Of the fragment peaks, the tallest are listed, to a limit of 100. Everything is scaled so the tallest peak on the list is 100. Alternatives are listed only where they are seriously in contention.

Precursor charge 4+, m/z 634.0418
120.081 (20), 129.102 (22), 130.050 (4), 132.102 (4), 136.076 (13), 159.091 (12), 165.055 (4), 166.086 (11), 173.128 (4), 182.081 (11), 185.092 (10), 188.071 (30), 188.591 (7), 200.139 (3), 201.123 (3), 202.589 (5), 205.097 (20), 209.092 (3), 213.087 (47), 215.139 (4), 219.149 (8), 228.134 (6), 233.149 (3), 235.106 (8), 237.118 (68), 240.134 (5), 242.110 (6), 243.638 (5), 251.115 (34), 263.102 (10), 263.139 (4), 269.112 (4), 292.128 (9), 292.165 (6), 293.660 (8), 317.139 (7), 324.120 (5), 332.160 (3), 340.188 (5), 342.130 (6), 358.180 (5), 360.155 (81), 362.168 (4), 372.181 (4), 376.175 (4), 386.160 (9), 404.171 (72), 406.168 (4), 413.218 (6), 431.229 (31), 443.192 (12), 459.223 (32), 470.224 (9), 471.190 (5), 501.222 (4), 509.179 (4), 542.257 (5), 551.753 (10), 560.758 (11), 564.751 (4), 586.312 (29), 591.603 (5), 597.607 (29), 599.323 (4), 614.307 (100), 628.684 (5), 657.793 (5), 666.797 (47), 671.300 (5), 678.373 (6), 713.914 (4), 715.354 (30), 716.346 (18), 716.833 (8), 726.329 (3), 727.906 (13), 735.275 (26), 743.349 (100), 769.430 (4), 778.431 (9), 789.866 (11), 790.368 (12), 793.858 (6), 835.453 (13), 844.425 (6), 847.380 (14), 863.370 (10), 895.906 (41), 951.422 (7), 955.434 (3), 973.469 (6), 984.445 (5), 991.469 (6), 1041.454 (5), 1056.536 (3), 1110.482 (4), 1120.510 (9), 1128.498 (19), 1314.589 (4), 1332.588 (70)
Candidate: RC(cam)SPLEPDFVPDEKKPEC(cam)GSW, very strong
PTMs: carbamidomethylation on C2 and carbamidomethylation on C18
Molecular formula: C110H165N29O36S2
Monoisotopic mass: 2532.1413 Da
Mass error: -1.3 ppm
Protein: Protein PRRC2B (PRRC2B, Q5JSZ5)
Protein's organism: Homo sapiens
Residues whose order the peaks leave open: R1-C2, P11-D12, P16-E17, C18-G19
Labelled peaks: 205.10: y(1) | 292.13: y(2) | 509.18: y(4) | 735.28: y(6) | 863.37: y(7) | 991.47: y(8) | 1120.51: y(9) | 560.76: y(9)^2 | 1332.59: y(11) | 666.80: y(11)^2 | 789.87: y(13)^2 | 847.38: y(14)^2 | 895.91: y(15)^2 | 597.61: y(15)^3 | 317.14: b(2) | 404.17: b(3) | 202.59: b(3)^2 | 501.22: b(4) | 251.12: b(4)^2 | 614.31: b(5) | 743.35: b(6) | 372.18: b(6)^2 | 955.43: b(8) | 551.75: b(9)^2 | 1314.59: y(11)-H2O | 657.79: y(11)-H2O^2 | 951.42: y(16)-H2O^2 | 386.16: b(3)-H2O | 242.11: b(4)-H2O^2 | 726.33: b(6)-NH3 | 376.18: a(3) | 586.31: a(5) | 715.35: a(6) | 185.09: SP internal | 213.09: PD internal | 235.11: DF-CO internal | 263.10: DF internal | 324.12: EPD-H2O internal | 340.19: PLE internal | 342.13: EPD internal | 360.16: PDF internal | 362.17: DFV internal | 459.22: PDFV internal | 470.22: PDEK internal | 671.30: PDFVPD internal | 120.08: imm. F | 159.09: imm. W | 790.37: y(13)^2 M+1

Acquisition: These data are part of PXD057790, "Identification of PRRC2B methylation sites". The sample is from Homo sapiens. The sample: strain: HEK 293T; extract: chymotrypsin digest. The sample was digested using chymotrypsin. For these measurements the instrument was Q Exactive and fragmentation was done by HCD.